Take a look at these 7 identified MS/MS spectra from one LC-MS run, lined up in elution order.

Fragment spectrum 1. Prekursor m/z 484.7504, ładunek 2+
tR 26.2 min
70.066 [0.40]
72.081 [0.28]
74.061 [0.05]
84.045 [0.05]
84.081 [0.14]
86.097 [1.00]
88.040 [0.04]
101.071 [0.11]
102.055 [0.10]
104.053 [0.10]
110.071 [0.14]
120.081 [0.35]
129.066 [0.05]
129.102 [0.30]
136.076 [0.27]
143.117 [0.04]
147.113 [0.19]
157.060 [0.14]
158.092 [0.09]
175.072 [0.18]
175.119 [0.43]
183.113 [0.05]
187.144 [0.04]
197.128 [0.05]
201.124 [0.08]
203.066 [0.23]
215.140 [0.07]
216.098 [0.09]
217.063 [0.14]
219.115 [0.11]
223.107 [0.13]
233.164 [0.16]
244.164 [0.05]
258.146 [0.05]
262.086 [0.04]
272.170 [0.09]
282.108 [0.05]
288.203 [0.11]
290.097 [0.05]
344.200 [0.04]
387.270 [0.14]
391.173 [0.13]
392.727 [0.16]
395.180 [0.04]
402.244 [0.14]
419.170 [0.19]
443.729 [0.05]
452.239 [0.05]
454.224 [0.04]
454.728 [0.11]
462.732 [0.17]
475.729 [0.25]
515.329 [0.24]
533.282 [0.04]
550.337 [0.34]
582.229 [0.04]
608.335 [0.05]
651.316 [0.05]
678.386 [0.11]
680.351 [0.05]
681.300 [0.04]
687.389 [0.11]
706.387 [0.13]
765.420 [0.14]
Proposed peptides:
  SDSYINIR isolated at M+1, probable
Peak labels: 86.097: Imm-L/I | 175.119: y1 | 136.076: Imm-Y | 475.729: parent-NH3²⁺ | 515.329: y4 | 203.066: b2 | 175.072: a2 | 402.244: y3 | 765.420: y6 | 288.203: y2 | 678.386: y5 | 158.092: y1-NH3 | 290.097: b3 | 88.040: Imm-D

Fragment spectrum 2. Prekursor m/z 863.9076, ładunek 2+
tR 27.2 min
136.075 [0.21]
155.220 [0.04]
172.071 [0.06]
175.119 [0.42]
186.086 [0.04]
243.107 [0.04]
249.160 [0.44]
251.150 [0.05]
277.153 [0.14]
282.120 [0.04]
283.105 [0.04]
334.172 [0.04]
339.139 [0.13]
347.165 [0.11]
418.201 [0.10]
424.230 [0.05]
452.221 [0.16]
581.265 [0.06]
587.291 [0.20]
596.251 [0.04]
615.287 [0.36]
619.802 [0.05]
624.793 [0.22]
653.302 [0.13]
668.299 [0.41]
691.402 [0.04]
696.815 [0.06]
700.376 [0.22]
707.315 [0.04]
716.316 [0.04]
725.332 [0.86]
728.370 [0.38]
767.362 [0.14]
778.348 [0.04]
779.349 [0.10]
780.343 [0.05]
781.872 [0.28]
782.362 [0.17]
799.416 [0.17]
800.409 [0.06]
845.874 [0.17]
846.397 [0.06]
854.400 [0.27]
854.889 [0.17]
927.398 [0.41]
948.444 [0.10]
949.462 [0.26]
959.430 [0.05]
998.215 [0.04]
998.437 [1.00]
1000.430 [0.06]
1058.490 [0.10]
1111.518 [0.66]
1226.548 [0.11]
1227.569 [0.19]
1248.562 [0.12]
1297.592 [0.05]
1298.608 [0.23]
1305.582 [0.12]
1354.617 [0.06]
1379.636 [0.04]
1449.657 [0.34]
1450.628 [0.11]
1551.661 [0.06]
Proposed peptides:
  YIGSGHLAC[+57.0215]VSYAGDR isolated at M+1, confident
Peak labels: 998.437: y9 | 725.332: y14²⁺ | 1111.518: y10 | 249.160: a2 | 175.119: y1 | 668.299: y6 | 927.398: y8 | 728.370: b7 | 615.287: b6 | 1449.657: y14 | 781.872: y15²⁺ | 854.400: parent-H2O²⁺ | 700.376: a7 | 624.793: y11²⁺ | 136.075: Imm-Y | 587.291: a6 | 799.416: b8 | 854.889: parent-NH3²⁺ | 277.153: b2 | 767.362: y7 | 339.139: int(GSGH) | 653.302: y12²⁺ | 1248.562: y11 | 1305.582: y12 | 347.165: y3 | 418.201: y4 | 1058.490: b10 | 581.265: y5 | 1551.661: b15 | 696.815: y13²⁺ | 959.430: b9 | 251.150: int(HL) | 716.316: y14-H2O²⁺ | 334.172: b3 | 1379.636: b13 | 282.120: int(SGH)

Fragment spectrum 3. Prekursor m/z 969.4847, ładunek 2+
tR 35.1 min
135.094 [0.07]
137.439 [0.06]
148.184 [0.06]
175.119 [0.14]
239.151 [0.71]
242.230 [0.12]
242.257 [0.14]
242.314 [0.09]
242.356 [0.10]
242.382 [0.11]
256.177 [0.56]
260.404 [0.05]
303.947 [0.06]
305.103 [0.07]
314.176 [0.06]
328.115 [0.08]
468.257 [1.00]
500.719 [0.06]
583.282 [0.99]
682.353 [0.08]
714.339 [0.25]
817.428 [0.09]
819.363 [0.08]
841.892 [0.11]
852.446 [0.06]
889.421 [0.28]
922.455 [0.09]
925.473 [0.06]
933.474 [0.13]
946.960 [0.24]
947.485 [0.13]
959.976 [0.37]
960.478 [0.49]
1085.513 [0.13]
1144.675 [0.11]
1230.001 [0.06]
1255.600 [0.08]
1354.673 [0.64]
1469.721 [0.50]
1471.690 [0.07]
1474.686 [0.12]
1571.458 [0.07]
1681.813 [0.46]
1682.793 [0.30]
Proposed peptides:
  VRPDDVGLYTC[+57.0215]VAQTSR isolated at M+1, probable
Peak labels: 468.257: b4 | 583.282: b5 | 239.151: b2-NH3 | 1354.673: y12 | 256.177: b2 | 1469.721: y13 | 960.478: parent-NH3²⁺ | 1681.813: y15 | 959.976: parent-H2O²⁺ | 175.119: y1 | 1085.513: y9 | 922.455: y8 | 328.115: int(PDD) | 682.353: b6 | 1255.600: y11 | 852.446: b8

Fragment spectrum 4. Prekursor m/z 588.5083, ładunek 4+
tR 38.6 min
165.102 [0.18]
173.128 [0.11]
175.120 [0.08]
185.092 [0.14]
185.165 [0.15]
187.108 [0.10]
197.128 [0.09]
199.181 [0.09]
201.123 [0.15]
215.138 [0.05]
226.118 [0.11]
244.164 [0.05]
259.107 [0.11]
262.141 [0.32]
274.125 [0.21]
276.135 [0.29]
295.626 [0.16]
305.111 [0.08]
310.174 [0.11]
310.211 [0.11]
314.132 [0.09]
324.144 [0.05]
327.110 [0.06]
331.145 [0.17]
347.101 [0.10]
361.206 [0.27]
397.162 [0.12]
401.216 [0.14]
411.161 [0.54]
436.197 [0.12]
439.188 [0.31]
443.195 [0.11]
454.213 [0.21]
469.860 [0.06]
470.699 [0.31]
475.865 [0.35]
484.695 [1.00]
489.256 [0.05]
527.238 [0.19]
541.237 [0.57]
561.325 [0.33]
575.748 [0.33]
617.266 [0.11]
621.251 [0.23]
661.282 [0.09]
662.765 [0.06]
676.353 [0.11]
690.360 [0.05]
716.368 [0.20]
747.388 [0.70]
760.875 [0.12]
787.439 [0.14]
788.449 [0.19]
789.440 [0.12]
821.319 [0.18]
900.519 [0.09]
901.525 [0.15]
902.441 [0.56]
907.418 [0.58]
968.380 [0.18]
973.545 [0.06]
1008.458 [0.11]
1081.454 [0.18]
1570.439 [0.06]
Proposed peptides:
  HWHEAC[+57.0215]FLC[+57.0215]TTC[+57.0215]GESLVDK isolated at M+1, confident
Peak labels: 484.695: b7²⁺ | 747.388: y7 | 907.418: y8 | 541.237: b8²⁺ | 411.161: b6²⁺ | 561.325: y5 | 262.141: y2 | 361.206: y3 | 621.251: b9²⁺ | 454.213: y8²⁺ | 1081.454: b8 | 968.380: b7 | 821.319: b6 | 331.145: b5²⁺ | 295.626: b4²⁺ | 201.123: int(SL) | 1008.458: y9 | 173.128: int(SL-CO) | 443.195: b3-H2O | 347.101: int(C[+57.0215]GE) | 661.282: b5 | 662.765: b10-H2O²⁺ | 690.360: y6 | 324.144: b2

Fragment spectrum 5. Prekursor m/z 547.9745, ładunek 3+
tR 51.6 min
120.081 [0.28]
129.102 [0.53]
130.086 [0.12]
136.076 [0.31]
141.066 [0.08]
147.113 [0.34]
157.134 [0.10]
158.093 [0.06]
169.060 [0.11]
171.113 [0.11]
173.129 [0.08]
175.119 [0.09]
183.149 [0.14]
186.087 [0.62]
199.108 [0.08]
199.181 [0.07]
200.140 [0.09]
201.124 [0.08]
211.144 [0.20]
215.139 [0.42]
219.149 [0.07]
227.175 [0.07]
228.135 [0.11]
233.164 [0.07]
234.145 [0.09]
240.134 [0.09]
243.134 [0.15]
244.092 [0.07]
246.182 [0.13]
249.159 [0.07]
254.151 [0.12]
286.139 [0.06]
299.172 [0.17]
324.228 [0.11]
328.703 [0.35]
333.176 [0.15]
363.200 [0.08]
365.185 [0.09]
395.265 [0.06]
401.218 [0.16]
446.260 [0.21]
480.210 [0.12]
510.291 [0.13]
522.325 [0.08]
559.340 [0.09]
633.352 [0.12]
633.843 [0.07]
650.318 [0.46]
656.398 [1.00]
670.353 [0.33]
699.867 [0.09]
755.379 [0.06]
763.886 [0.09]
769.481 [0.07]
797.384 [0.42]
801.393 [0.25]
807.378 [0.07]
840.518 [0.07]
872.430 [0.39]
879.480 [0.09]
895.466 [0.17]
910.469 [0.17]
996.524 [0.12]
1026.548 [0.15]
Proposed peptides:
  KQGGLGEMAIPLLADK isolated at M+1, confident
Peak labels: 656.398: y6 | 129.102: y1-H2O | 872.430: b9 | 328.703: y6²⁺ | 147.113: y1 | 670.353: b7 | 120.081: b2-H2O²⁺ | 801.393: b8 | 446.260: y4 | 333.176: y3 | 510.291: int(PLLAD) | 130.086: y1-NH3 | 228.135: int(GGL) | 324.228: int(IPL) | 240.134: b2-NH3 | 559.340: y5 | 769.481: y7 | 840.518: y8 | 395.265: int(AIPL)

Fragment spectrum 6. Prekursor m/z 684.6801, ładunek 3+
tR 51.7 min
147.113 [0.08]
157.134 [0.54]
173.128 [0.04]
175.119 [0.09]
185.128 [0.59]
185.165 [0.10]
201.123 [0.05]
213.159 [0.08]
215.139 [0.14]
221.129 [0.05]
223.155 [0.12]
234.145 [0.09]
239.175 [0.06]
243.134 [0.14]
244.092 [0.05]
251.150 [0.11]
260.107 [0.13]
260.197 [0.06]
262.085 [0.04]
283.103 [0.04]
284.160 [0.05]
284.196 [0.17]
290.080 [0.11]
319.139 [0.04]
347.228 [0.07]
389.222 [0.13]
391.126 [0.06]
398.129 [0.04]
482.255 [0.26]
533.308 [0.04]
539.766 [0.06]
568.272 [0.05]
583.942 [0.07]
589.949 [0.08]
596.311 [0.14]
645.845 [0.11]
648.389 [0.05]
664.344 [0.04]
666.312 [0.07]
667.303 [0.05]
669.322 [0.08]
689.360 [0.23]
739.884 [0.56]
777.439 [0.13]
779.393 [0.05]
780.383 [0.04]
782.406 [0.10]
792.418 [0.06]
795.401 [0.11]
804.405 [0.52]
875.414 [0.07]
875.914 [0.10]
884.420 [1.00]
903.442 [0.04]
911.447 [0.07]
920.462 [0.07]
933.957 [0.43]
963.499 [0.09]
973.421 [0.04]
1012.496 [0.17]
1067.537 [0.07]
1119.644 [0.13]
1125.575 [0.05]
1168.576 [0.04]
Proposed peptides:
  ALVC[+57.0215]ETSVLDADEGIRFR isolated at M+1, confident
Peak labels: 884.420: y15²⁺ | 185.128: b2 | 739.884: y13²⁺ | 157.134: a2 | 804.405: y14²⁺ | 933.957: y16²⁺ | 482.255: y8²⁺ | 689.360: y12²⁺ | 284.196: b3 | 596.311: y10²⁺ | 389.222: y6²⁺ | 777.439: y6 | 260.107: int(VC[+57.0215]) | 645.845: y11²⁺ | 290.080: int(C[+57.0215]E) | 795.401: y14-H2O²⁺ | 185.165: int(LV-CO) | 875.914: y15-NH3²⁺ | 963.499: y8 | 175.119: y1 | 213.159: int(LV) | 589.949: y15³⁺ | 875.414: y15-H2O²⁺ | 539.766: y9²⁺ | 391.126: int(C[+57.0215]ET) | 648.389: y5 | 262.085: int(C[+57.0215]E-CO)

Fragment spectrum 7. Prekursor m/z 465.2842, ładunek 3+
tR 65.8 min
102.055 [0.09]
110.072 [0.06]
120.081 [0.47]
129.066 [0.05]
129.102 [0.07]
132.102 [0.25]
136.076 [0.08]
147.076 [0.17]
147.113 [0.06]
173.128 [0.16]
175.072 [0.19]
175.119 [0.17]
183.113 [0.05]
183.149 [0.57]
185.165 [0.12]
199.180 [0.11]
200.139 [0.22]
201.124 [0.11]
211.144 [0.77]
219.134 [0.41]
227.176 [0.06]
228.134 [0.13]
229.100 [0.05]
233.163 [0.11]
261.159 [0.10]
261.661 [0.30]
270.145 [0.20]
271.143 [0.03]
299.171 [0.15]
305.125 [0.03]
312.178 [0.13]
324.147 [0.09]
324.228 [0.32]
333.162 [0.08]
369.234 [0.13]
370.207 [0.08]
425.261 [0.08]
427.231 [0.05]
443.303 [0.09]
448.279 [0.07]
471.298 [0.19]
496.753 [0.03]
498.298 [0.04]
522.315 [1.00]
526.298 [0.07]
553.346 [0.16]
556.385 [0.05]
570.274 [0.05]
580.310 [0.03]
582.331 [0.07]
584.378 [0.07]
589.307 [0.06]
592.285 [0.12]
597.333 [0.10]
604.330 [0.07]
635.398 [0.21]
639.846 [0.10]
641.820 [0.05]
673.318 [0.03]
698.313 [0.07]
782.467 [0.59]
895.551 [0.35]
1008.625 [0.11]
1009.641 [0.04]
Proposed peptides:
  SSLPLIFLPLHR isolated at M+1, confident
Peak labels: 522.315: y4 | 211.144: int(LP) | 782.467: y6 | 183.149: int(LP-CO) | 120.081: Imm-F | 895.551: y7 | 324.228: int(LPL) | 261.661: y4²⁺ | 635.398: y5 | 270.145: b3-H2O | 175.072: b2 | 471.298: int(PLIF) | 147.076: a2 | 175.119: y1 | 553.346: y9²⁺ | 173.128: int(SL-CO) | 312.178: y2 | 369.234: y9³⁺ | 201.124: int(SL) | 233.163: int(IF-CO) | 199.180: int(LI-CO) | 1008.625: y8 | 261.159: int(IF) | 425.261: y3 | 584.378: int(PLIFL) | 448.279: y7²⁺ | 227.176: int(LI) | 110.072: Imm-H | 183.113: int(SL-H2O)

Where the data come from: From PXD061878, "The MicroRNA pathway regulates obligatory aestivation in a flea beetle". In terms of species, the sample is from Psylliodes chrysocephalus. Recorded for this sample: material: whole body, adult females (pool of 4). Protease for the digest: trypsin. Fragmentation was carried out by HCD, with Q Exactive as the instrument.